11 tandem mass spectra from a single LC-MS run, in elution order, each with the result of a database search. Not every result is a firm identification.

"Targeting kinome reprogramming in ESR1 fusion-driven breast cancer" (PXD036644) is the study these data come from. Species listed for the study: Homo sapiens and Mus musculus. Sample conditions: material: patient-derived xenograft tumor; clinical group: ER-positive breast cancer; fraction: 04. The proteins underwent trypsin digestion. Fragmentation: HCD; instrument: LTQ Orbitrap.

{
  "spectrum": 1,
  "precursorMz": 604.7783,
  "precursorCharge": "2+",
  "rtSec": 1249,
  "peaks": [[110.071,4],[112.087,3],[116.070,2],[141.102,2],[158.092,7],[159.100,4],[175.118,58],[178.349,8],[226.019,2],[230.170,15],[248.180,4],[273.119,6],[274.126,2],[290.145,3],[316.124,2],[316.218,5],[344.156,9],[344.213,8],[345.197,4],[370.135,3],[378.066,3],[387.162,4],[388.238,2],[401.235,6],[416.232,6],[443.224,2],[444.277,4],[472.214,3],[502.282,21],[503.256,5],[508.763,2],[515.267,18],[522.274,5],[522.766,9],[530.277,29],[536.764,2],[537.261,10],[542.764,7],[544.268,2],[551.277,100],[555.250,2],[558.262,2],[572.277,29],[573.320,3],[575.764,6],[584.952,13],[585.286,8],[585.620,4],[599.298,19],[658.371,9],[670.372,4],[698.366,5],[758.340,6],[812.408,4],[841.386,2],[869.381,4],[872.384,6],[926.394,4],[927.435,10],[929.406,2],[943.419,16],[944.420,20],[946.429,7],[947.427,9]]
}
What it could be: no confident match

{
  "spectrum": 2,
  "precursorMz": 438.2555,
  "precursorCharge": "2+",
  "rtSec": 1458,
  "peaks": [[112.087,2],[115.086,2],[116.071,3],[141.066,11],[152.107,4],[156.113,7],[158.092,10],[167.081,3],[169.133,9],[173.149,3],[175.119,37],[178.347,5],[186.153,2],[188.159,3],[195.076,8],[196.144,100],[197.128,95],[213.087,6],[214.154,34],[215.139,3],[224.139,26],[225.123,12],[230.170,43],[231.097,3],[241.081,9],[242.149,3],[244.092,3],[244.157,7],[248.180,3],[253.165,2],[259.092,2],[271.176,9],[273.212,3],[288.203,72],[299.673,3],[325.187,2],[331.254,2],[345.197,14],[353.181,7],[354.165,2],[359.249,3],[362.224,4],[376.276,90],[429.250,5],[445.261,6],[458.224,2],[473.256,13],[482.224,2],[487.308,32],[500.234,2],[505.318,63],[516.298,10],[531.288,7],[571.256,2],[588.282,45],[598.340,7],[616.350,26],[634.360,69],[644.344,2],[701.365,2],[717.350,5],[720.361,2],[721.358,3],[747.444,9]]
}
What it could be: no confident match

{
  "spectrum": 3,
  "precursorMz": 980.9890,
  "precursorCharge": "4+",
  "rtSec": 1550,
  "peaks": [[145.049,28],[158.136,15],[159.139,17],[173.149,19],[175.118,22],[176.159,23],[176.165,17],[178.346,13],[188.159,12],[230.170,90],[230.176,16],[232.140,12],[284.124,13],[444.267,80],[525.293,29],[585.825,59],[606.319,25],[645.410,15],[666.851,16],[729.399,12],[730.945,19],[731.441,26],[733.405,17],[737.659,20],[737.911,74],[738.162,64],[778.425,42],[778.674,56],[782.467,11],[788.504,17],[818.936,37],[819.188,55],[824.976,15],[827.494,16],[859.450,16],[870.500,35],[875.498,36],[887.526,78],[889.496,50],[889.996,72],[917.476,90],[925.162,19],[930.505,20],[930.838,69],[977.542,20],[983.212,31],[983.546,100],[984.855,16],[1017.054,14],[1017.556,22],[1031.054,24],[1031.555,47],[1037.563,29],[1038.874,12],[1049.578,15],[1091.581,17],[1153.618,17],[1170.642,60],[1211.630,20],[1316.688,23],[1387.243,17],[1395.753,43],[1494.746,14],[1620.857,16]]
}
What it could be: unassigned

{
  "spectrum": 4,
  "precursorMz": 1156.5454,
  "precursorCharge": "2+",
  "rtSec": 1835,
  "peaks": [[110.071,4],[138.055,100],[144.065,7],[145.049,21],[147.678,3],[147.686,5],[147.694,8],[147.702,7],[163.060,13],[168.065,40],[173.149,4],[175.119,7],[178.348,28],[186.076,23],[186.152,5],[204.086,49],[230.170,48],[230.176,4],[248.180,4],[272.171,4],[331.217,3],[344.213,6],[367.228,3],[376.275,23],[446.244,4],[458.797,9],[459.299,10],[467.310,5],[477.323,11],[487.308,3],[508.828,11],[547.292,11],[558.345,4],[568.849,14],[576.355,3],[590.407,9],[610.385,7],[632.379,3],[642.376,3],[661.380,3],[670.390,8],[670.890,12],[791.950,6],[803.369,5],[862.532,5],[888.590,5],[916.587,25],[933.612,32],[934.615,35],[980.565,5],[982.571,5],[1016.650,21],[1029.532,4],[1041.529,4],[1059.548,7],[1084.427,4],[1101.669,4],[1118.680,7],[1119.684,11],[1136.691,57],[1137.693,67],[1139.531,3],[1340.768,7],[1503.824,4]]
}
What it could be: unknown

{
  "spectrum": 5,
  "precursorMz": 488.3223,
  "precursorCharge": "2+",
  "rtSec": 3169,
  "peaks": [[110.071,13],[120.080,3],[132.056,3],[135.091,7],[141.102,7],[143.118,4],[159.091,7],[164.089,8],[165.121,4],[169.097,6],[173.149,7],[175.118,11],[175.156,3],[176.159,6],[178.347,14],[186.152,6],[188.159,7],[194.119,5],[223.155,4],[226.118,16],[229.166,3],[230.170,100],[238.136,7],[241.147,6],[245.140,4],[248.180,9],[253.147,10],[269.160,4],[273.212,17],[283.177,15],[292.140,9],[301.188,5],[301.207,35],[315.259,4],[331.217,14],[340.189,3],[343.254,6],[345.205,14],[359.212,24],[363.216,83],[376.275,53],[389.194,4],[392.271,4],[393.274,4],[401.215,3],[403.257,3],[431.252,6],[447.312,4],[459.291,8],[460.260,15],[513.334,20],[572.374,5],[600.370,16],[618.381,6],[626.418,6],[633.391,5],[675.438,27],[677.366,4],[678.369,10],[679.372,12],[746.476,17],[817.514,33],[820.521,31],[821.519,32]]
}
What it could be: unidentified

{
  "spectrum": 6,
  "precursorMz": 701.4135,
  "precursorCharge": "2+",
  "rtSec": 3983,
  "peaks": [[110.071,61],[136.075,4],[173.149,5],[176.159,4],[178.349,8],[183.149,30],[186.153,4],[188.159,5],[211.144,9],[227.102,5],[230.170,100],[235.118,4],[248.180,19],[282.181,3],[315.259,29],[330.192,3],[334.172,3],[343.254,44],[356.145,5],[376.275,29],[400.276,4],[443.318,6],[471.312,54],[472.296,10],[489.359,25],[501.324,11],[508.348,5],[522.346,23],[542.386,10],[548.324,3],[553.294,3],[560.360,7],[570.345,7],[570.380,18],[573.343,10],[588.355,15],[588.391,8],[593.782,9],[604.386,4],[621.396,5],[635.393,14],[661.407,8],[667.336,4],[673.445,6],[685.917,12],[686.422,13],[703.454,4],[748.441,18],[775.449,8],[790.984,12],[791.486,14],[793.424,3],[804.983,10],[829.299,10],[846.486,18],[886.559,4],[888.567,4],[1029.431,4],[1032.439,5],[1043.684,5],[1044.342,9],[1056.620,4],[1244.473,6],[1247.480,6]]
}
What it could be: no reliable match
Seems to contain ions of: (tmt)-IETIK(tmt)PEEPLHPIANGDIK(tmt), charge 4, m/z 701.16; its peaks: 376.275: y1, 472.296: b2, 489.359: y2, 573.343: b3, 604.386: y3, 661.407: y4, 775.449: y5, 846.486: y6, 1043.684: b5, 1056.620: y8

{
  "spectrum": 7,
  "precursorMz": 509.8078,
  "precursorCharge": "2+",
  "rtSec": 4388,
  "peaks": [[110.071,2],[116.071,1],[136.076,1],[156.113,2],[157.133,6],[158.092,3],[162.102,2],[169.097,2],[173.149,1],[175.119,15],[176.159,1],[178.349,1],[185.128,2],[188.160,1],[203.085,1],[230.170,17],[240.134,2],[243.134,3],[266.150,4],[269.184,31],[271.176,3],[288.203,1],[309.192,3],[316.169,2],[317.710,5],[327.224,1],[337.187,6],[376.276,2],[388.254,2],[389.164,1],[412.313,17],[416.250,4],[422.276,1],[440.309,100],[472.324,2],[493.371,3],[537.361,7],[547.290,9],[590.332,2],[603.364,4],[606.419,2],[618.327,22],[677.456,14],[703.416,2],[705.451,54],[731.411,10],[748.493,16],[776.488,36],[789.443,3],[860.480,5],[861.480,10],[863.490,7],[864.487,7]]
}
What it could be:
* (tmt)-ETSALLR (40%)
* (tmt)-HGHGLLR (5%)
Different peptides fit this precursor.
Annotation under the best match: 175.119: y1 +R, 288.203: y2 +L, 472.324: y4 +AL, 547.290: b3 +(tmt)-ETS, 618.327: b4 +A, 731.411: b5 +L, 158.092: y1-NH3, 271.176: y2-NH3, 590.332: a4, 703.416: a5, 230.170: cleaved tag

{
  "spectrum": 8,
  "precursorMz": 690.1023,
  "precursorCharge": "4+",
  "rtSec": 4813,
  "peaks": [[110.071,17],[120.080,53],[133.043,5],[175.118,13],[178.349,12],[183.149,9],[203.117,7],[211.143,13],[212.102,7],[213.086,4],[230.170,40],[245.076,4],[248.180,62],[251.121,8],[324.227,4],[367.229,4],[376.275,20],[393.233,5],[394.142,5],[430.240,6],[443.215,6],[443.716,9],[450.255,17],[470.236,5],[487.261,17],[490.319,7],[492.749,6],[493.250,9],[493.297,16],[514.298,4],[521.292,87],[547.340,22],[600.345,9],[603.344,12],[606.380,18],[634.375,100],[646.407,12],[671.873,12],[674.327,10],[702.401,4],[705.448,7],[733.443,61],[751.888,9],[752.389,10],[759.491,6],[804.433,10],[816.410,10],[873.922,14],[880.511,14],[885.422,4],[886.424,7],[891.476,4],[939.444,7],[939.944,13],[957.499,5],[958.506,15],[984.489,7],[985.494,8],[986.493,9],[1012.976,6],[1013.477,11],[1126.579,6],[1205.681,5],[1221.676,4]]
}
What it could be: no peptide assigned

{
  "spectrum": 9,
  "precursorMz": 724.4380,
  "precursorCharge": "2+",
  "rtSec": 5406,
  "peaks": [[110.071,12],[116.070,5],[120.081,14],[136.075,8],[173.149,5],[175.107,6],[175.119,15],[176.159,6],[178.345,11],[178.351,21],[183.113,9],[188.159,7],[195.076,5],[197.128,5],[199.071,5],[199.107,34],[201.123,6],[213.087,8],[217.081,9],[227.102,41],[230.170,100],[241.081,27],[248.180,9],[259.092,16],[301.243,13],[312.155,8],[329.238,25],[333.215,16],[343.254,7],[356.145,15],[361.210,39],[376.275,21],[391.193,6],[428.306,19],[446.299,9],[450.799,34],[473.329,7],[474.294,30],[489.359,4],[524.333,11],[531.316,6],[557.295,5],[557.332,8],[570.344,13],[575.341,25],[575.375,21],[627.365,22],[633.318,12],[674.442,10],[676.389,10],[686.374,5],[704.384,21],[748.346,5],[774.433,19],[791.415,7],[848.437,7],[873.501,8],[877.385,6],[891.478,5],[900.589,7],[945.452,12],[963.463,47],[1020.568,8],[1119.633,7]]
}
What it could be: unidentified

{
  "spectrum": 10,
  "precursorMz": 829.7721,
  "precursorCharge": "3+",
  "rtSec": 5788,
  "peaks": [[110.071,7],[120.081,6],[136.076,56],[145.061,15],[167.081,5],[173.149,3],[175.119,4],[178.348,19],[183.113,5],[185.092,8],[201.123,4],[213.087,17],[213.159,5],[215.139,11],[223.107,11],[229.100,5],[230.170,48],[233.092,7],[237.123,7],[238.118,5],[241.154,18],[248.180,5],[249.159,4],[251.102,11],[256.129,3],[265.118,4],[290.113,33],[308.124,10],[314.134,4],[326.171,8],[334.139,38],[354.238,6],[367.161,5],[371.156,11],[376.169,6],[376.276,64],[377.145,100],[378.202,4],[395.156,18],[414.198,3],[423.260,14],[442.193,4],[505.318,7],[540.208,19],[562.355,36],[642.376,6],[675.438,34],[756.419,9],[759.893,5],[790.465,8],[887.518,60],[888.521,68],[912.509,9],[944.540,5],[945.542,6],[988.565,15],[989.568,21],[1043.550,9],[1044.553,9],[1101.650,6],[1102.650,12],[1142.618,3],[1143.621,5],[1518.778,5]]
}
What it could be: unknown

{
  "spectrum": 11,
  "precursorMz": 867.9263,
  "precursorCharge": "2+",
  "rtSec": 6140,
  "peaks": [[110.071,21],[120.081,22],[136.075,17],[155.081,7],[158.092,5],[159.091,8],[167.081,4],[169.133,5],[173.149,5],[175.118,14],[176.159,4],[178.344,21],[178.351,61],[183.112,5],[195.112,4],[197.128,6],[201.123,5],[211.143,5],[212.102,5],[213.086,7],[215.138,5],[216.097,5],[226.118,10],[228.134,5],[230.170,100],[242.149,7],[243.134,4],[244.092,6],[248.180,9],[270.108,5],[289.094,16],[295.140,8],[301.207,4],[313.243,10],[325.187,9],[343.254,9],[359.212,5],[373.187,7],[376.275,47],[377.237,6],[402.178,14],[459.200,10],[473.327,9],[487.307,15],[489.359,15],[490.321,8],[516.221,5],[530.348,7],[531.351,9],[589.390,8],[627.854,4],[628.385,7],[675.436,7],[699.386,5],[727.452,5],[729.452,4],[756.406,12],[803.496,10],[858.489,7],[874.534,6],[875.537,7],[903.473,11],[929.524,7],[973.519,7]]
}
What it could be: not identified